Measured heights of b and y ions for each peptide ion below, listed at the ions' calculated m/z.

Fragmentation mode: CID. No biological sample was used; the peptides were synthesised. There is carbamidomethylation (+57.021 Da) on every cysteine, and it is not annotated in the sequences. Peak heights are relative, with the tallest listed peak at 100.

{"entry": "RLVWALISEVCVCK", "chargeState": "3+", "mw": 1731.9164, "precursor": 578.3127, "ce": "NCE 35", "peaks": [[426.776,100,"b7++"],[794.354,95,"y6"],[566.242,87,"y4"],[881.386,76,"y7"],[739.461,68,"b6"],[665.311,62,"y5"],[713.897,40,"b12++"],[470.292,39,"b8++"],[534.814,39,"b9++"],[441.196,36,"y7++"],[497.738,28,"y8++"],[852.545,28,"b7"],[370.234,22,"b6++"],[664.363,22,"b11++"],[307.143,21,"y2"],[626.377,20,"b5"],[406.212,16,"y3"],[1068.620,15,"b9"],[554.280,14,"y9++"],[555.340,12,"b4"],[333.159,11,"y5++"],[994.470,7,"y8"],[397.680,6,"y6++"],[939.577,5,"b8"],[369.261,4,"b3"],[682.839,4,"y11++"],[732.373,4,"y12++"],[283.625,3,"y4++"],[584.348,3,"b10++"],[1107.554,2,"y9"],[185.134,1,"b3++"],[313.692,1,"b5++"],[589.799,1,"y10++"],[788.915,1,"y13++"],[1167.688,1,"b10"]]}

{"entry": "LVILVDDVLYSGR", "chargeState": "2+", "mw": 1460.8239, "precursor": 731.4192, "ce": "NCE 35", "peaks": [[482.236,100,"y4"],[924.442,97,"y8"],[1023.511,75,"y9"],[980.603,58,"b9"],[625.343,52,"y11++"],[595.320,41,"y5"],[1136.595,37,"y10"],[867.519,29,"b8"],[319.172,25,"y3"],[1143.666,25,"b10"],[538.396,24,"b5"],[326.244,23,"b3"],[809.415,22,"y7"],[439.328,20,"b4"],[1249.679,20,"y11"],[653.423,13,"b6"],[694.388,13,"y6"],[768.450,13,"b7"],[674.877,12,"y12++"],[1230.698,11,"b11"],[512.259,8,"y9++"],[213.160,6,"b2"],[232.140,5,"y2"],[568.801,5,"y10++"],[405.211,2,"y7++"],[462.725,1,"y8++"]]}

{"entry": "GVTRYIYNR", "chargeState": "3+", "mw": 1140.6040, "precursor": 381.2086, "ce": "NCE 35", "peaks": [[493.264,100,"y7++"],[452.225,29,"y3"],[345.700,21,"b6++"],[427.232,11,"b7++"],[175.119,7,"y1"],[157.097,6,"b2"],[364.690,5,"y5++"],[484.253,5,"b8++"],[226.616,4,"y3++"],[289.162,4,"y2"],[442.741,3,"y6++"],[414.246,2,"b4"],[283.158,1,"y4++"],[542.799,1,"y8++"],[565.309,1,"y4"]]}

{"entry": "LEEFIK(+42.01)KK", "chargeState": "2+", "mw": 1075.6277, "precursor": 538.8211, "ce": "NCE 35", "peaks": [[834.508,100,"y6"],[705.466,55,"y5"],[417.758,49,"y6++"],[482.279,40,"y7++"],[243.134,36,"b2"],[445.313,28,"y3"],[558.397,28,"y4"],[372.177,16,"b3"],[519.245,9,"b4"],[963.551,9,"y7"],[802.435,8,"b6"],[275.208,5,"y2"],[632.329,5,"b5"],[930.529,5,"b7"],[353.237,2,"y5++"]]}

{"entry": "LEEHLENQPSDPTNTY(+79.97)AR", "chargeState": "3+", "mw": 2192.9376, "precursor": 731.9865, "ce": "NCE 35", "peaks": [[601.248,100,"y10++"],[646.791,76,"b11++"],[993.464,66,"b8"],[902.377,59,"y7"],[451.692,52,"y7++"],[704.276,28,"y5"],[1292.575,24,"b11"],[509.235,17,"b4"],[1017.404,14,"y8"],[1201.489,13,"y10"],[590.233,10,"y4"],[751.362,10,"b6"],[976.413,10,"y16++"],[589.278,9,"b10++"],[865.405,9,"b7"],[489.186,8,"y3"],[497.235,8,"b8++"],[665.277,8,"y11++"],[802.863,8,"b14++"],[805.324,8,"y6"],[545.762,7,"b9++"],[622.320,7,"b5"],[552.721,6,"y9++"],[1104.436,6,"y9"],[1010.420,5,"b17++"],[695.318,4,"b12++"],[786.820,4,"y13++"],[853.387,4,"b15++"],[1177.548,4,"b10"],[376.185,3,"b6++"],[1090.516,3,"b9"],[243.134,2,"b2"],[246.156,2,"y2"],[295.620,2,"y4++"],[372.177,2,"b3"],[403.166,2,"y6++"],[433.206,2,"b7++"],[745.842,2,"b13++"],[843.362,2,"y14++"],[911.891,2,"y15++"],[974.902,2,"b16++"],[1040.934,2,"y17++"],[1604.719,1,"b14"]]}

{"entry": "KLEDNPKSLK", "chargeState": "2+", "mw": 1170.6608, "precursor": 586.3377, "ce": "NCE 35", "peaks": [[686.420,100,"y6"],[486.256,64,"b4"],[1043.573,28,"y9"],[930.489,26,"y8"],[801.446,15,"y7"],[1025.563,11,"b9"],[912.479,6,"b8"],[242.186,5,"b2"],[371.229,5,"b3"],[522.290,5,"y9++"],[825.446,5,"b7"],[347.229,4,"y3"],[413.227,3,"b7++"],[513.285,3,"b9++"],[343.713,2,"y6++"],[600.299,2,"b5"],[260.197,1,"y2"],[456.743,1,"b8++"],[572.377,1,"y5"]]}

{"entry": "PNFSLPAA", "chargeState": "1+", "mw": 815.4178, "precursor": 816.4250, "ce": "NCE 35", "peaks": [[559.287,100,"b5"],[359.171,24,"b3"],[727.377,13,"b7"],[446.203,9,"b4"],[656.340,4,"b6"],[371.229,3,"y4"],[258.145,2,"y3"]]}